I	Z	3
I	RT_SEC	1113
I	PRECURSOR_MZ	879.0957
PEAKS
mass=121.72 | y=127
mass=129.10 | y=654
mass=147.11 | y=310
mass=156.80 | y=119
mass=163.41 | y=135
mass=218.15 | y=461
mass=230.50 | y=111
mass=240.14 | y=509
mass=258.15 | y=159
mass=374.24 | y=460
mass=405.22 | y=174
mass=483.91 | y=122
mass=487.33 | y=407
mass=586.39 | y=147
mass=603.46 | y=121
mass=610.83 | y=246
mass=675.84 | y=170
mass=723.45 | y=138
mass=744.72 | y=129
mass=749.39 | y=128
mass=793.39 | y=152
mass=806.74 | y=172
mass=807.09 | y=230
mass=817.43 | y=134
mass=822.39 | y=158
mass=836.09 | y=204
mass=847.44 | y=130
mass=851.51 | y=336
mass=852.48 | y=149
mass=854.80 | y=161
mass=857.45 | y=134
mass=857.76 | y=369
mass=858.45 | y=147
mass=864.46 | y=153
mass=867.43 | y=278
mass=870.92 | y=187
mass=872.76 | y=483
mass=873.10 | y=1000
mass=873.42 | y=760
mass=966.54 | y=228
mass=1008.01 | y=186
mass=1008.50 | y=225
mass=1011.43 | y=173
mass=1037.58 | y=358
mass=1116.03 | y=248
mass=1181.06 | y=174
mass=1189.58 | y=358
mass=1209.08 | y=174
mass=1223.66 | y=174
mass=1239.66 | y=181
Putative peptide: EKFSEKNESGM(ox)Q(deam)WADQHVIGVAK (55%) / EKFSEKNESGMQ(deam)W(ox)ADQHVIGVAK (20%) / EKFSEKN(deam)ESGM(ox)QWADQHVIGVAK (15%)
Positional isomers that this scan does not fully resolve.
Ion assignments (top candidate):
129.10,y1-H2O
147.11,y1
218.15,y2
240.14,b2-H2O
258.15,b2
374.24,y4
405.22,b3
487.33,y5
586.39,y6
723.45,y7
749.39,b6
822.39,y15^2
851.51,y8
857.76,precursor-CH4SO^3
873.10,precursor-H2O^3
873.42,precursor-NH3^3
966.54,y9
1037.58,y10
1116.03,y20^2
1181.06,y21-NH3^2
1189.58,y21^2
1223.66,y11

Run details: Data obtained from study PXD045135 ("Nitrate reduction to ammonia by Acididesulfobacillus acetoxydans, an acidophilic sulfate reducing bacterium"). Species sampled: Acididesulfobacillus acetoxydans. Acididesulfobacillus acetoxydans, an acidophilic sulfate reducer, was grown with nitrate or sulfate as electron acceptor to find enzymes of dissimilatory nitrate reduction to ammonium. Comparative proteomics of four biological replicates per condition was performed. Experimental condition: strain: DSM 29876; material: cells; medium: anoxic basal medium with glycerol and yeast extract; time: mid-exponential phase; treatment: sulfate as electron acceptor (20 mM sulfate). The peptides come from proteins digested with trypsin. How were the spectra acquired? On Orbitrap Exploris 480, using HCD.